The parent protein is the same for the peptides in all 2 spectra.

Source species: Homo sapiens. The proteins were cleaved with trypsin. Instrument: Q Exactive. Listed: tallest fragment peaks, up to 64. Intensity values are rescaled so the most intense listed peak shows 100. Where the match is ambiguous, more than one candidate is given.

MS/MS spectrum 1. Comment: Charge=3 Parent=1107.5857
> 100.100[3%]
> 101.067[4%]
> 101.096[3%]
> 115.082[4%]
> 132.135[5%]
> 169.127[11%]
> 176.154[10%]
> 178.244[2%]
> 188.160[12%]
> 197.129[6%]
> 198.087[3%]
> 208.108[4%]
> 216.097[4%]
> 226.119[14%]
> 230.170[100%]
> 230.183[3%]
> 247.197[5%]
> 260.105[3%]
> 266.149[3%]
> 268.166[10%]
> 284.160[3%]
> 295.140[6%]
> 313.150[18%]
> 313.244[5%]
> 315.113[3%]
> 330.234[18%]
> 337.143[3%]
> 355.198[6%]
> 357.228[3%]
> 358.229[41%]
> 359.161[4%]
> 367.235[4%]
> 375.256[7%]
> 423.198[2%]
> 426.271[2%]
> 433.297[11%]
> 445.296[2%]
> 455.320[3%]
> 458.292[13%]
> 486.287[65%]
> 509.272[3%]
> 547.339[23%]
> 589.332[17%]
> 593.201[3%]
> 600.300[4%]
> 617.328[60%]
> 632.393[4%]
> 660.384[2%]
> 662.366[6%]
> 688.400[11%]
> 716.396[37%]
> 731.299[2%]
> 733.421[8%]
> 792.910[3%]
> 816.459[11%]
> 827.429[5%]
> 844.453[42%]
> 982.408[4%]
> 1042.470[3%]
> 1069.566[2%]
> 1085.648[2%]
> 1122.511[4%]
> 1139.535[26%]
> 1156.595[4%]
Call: (tmt)-QQMVQPQSPVAVSQSK(tmt)PGC(cam)YDNGK(tmt) 99%
Peak annotations:
int. PV	197.129
int. QS-H2O	198.087
int. QS	216.097
int. QP	226.119
tag ion	230.170
int. QM	260.105
int. SPV-H2O	266.149
int. PVA	268.166
int. SPV	284.160
int. PQS-H2O	295.140
int. PQS	313.150
int. PGC(cam)	315.113
a1	330.234
int. SPVA	355.198
b1	358.229
int. PVAV	367.235
y2	433.297
int. SK(tmt)	445.296
int. K(tmt)P	455.320
a2	458.292
b2	486.287
int. PQSPV	509.272
y3	547.339
a3	589.332
int. PGC(cam)YD	593.201
b3-NH3	600.300
b3	617.328
int. SQSK(tmt)	660.384
y4	662.366
a4	688.400
b4	716.396
a5	816.459
b5-NH3	827.429
b5	844.453
b7	1069.566
y8-NH3	1122.511
y8	1139.535
b8	1156.595

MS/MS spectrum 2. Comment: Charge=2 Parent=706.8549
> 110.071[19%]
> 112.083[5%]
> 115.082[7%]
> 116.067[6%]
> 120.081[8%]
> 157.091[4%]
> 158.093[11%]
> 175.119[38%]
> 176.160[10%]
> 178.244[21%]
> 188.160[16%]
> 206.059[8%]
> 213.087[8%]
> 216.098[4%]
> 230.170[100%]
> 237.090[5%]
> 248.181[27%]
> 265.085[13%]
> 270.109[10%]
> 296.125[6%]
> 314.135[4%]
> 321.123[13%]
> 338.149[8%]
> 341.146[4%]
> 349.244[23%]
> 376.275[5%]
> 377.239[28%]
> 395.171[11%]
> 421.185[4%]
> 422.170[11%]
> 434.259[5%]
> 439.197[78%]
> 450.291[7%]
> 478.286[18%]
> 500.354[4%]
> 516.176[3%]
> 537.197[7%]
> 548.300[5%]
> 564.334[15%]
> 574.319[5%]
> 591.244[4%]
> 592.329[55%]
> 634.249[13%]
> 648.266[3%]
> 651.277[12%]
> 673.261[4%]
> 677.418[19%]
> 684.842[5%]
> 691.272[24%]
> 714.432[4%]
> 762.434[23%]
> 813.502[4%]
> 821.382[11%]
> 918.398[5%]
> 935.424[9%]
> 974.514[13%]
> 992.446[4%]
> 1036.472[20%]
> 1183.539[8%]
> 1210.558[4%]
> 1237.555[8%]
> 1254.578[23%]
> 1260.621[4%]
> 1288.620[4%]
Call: (tmt)-FTNIGPDTM(diox)R 90%
Peak annotations:
immonium F	120.081
y1-NH3	158.093
y1	175.119
int. PD	213.087
int. TN	216.098
tag ion	230.170
int. TM(diox)-CO	237.090
int. TM(diox)	265.085
int. GPD	270.109
int. PDT-H2O	296.125
int. PDT	314.135
y2-NH3	321.123
y2	338.149
a1	349.244
b1	377.239
y3-H2O	421.185
y3-NH3	422.170
y3	439.197
a2	450.291
b2	478.286
y4-NH3	537.197
a3	564.334
b3-H2O	574.319
b3	592.329
y5-NH3	634.249
y5	651.277
y6-NH3	691.272
b5	762.434
y7	821.382
y8-NH3	918.398
y8	935.424
b7	974.514
y9	1036.472

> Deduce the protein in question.
Fibronectin (FN1, P02751).